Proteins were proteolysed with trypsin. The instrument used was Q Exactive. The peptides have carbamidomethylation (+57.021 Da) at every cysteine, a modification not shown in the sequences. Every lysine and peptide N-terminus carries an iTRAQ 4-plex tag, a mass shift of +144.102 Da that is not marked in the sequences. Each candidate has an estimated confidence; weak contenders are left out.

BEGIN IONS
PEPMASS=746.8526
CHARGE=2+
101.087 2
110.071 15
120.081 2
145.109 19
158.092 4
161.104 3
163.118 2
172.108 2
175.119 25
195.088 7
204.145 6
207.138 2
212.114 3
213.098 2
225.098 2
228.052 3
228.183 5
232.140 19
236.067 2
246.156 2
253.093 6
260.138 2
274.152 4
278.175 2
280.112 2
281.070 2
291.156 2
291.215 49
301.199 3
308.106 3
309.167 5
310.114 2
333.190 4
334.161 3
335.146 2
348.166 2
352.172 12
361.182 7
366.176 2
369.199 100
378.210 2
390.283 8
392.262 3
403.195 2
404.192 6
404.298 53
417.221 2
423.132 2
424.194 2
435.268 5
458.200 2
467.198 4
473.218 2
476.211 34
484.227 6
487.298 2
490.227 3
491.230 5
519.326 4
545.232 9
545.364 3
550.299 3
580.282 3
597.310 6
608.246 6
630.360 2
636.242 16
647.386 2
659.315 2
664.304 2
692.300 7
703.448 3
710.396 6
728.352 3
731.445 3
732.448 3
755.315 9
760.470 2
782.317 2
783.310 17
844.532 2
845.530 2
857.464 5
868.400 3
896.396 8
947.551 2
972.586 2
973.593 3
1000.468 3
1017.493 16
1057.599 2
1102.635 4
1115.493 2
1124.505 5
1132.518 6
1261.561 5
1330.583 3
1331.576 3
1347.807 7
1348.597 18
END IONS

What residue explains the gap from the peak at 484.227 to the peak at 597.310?
The interval measures 113.083 and matches leucine or isoleucine (L/I), residue mass 113.084.

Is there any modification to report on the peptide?
None.

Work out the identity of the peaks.
175.119 → y1
369.199 → y3
484.227 → y4
597.310 → y5
710.396 → y6
857.464 → y7
1017.493 → y8
1132.518 → y9
232.140 → b1
361.182 → b2
476.211 → b3
636.242 → b4
783.310 → b5
896.396 → b6
1124.505 → b8
1261.561 → b9
158.092 → y1-17
352.172 → y3-17
467.198 → y4-17
580.282 → y5-17
1000.468 → y8-17
1115.493 → y9-17
458.200 → b3-18
204.145 → a1
333.190 → a2
608.246 → a4
755.315 → a5
868.400 → a6
195.088 → int. HG
225.098 → int. DH-28
253.093 → int. DH
280.112 → int. CF-28
308.106 → int. CF
310.114 → int. DHG
366.176 → int. LDH
423.132 → int. DCF
110.071 → imm(H)
120.081 → imm(F)
145.109 → cleaved tag

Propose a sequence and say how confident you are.
SEDCFILDHGR
ID confidence: 99%
Other contenders: none found

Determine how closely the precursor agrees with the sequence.
The m/z calculates to 746.8522, so the error is +0.6 ppm.

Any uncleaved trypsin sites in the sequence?
Zero missed sites.